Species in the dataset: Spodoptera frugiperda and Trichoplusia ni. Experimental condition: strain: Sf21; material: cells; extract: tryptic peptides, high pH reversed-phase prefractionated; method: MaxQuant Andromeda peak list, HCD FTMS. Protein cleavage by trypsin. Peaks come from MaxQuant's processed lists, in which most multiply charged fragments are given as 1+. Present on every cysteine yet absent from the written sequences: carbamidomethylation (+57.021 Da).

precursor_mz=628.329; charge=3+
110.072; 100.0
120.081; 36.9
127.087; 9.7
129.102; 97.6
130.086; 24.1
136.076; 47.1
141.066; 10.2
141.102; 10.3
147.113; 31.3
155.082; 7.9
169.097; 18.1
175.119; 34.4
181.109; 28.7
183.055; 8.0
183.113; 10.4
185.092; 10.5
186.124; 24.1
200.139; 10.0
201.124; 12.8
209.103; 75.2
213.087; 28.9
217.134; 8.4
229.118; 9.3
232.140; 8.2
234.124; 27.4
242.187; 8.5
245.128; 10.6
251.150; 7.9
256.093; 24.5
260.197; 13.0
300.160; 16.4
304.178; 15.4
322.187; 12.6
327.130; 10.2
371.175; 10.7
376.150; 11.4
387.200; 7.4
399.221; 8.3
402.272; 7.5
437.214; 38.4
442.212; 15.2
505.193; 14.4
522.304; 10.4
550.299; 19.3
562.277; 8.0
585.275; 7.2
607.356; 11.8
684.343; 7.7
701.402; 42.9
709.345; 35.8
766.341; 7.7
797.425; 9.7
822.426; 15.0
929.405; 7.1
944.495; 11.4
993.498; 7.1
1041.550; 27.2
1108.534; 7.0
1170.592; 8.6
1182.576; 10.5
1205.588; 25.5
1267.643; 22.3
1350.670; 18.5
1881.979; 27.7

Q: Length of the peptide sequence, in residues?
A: 17 residues long.

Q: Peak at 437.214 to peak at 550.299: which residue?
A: The match is leucine or isoleucine (L/I): gap 113.085, residue mass 113.084.

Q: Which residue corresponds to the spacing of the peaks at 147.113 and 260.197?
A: That is a gap of 113.084, so it matches leucine or isoleucine (L/I) (residue mass 113.084).

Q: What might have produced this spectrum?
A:
1) HALDLKPDYEPAMAALK | confident, 99%

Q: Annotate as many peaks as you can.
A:
m/z 147.113: y1 +K
m/z 260.197: y2 +L
m/z 402.272: y4 +AA
m/z 701.402: y7 +PAM
m/z 1108.534: y10 +DYE
m/z 1205.588: y11 +P
m/z 209.103: b2 +HA
m/z 322.187: b3 +L
m/z 437.214: b4 +D
m/z 550.299: b5 +L
m/z 1182.576: b10
m/z 1350.670: b12 +PA
m/z 129.102: y1-H2O
m/z 130.086: y1-NH3
m/z 242.187: y2-H2O
m/z 304.178: b3-H2O
m/z 181.109: a2
m/z 522.304: a5
m/z 141.102: int(PA-CO)
m/z 169.097: int(PA)
m/z 185.092: int(PD-CO)
m/z 201.124: int(LD-CO)
m/z 213.087: int(PD)
m/z 229.118: int(LD)
m/z 371.175: int(PAMA)
m/z 376.150: int(PDY)
m/z 442.212: int(PAMAA)
m/z 505.193: int(PDYE)
m/z 110.072: immonium H
m/z 136.076: immonium Y

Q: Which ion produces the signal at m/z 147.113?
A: m/z 147.113 represents y1, namely the last residue (K), charge 1+.

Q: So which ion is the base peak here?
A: That peak, m/z 110.072, is immonium H: the immonium ion of histidine.